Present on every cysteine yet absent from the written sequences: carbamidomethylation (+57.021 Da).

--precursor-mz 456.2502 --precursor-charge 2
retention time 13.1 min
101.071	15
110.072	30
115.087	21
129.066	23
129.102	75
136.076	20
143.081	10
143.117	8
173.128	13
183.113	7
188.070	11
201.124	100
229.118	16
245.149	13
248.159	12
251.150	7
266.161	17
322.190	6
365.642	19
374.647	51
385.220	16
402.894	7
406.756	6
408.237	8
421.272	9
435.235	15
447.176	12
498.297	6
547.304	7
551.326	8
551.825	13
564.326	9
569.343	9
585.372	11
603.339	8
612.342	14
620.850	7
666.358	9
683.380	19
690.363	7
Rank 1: DLNALHKT
Certainty: confident
PTMs: none
Elemental formula: C39H66N12O13
Matched intensity: 33%
Backbone bonds with an ion: 5 of 7
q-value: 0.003
Protein: Semenogelin-1 (SEMG1, P04279)
Location: 86-93
Neutral mass: 910.486 Da
Cleavage: one end was not made by the enzyme
Stretches of unproven order: D1-L2, K7-T8
Peaks accounted for:
101.071	15 "none"
110.072	30 "imm. H"
115.087	21 "none"
129.066	23 "none"
129.102	75 "none"
136.076	20 "none"
143.081	10 "none"
143.117	8 "none"
173.128	13 "none"
183.113	7 "none"
188.070	11 "none"
201.124	100 "a2"
229.118	16 "b2"
245.149	13 "none"
248.159	12 "y2"
251.150	7 "none"
266.161	17 "none"
322.190	6 "none"
365.642	19 "none"
374.647	51 "none"
385.220	16 "y3"
402.894	7 "none"
406.756	6 "none"
408.237	8 "none"
421.272	9 "none"
435.235	15 "none"
447.176	12 "none"
498.297	6 "y4"
547.304	7 "none"
551.326	8 "y5-H2O"
551.825	13 "none"
564.326	9 "none"
569.343	9 "y5"
585.372	11 "none"
603.339	8 "none"
612.342	14 "none"
620.850	7 "none"
666.358	9 "y6-NH3"
683.380	19 "y6"
690.363	7 "none"

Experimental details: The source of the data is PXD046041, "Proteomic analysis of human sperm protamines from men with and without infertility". In terms of species, the sample is from Homo sapiens. Sample details: material: sperm; extract: acid-extracted protamines, gel bands of protamine 1 and 2. Digestion was done with chymotrypsin. The mass spectrometer was Orbitrap Fusion Lumos.